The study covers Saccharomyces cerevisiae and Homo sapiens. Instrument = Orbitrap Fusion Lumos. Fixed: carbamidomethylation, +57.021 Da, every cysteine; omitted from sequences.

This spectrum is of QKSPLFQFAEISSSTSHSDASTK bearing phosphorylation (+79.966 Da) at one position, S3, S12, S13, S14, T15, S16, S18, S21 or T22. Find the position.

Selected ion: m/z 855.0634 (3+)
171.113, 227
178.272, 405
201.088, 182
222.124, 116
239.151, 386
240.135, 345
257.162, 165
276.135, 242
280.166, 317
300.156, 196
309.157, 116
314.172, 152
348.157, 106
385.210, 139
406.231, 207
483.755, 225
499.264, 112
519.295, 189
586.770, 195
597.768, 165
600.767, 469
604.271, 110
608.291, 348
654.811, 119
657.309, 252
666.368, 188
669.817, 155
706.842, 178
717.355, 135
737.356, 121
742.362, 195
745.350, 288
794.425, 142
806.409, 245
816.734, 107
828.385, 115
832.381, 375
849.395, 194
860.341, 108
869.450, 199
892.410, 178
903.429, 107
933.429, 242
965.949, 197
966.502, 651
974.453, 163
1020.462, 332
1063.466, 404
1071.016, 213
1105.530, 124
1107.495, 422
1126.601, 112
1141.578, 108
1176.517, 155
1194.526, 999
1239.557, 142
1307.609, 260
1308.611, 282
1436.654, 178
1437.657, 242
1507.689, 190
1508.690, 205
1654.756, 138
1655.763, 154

Modification site S3, peptide QKS[Phospho]PLFQFAEISSSTSHSDASTK. Agreement with y12 at 1194.526, y13 at 1307.609 and y15 at 1507.689 is found for S3 but not for S12. A fit to y11 at 1107.495, y12 at 1194.526 and y13 at 1307.609 is obtained with S3 and not with S13. y10 at 1020.462, y11 at 1107.495 and y12 at 1194.526 can be matched with the modification on S3, but not with it on S14.

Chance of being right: 99%
Labelled peaks: 1194.526 = y12 | 1107.495 = y11 | 239.151 = b2-H2O | 832.381 = y8 | 608.291 = y6 | 240.135 = b2-NH3 | 1020.462 = y10 | 745.350 = y7 | 1308.611 = y13 isotope | 1307.609 = y13 | 933.429 = y9 | 1437.657 = y14 isotope | 406.231 = y4 | 1508.690 = y15 isotope | 849.395 = parent-NH3+++ | 1507.689 = y15 | 1436.654 = y14 | 257.162 = b2 | 597.768 = y12++ | 1176.517 = y12-H2O | 1655.763 = y16 isotope | 314.172 = internal AEI | 1239.557 = b10-NH3 | 1654.756 = y16 | 348.157 = internal FAE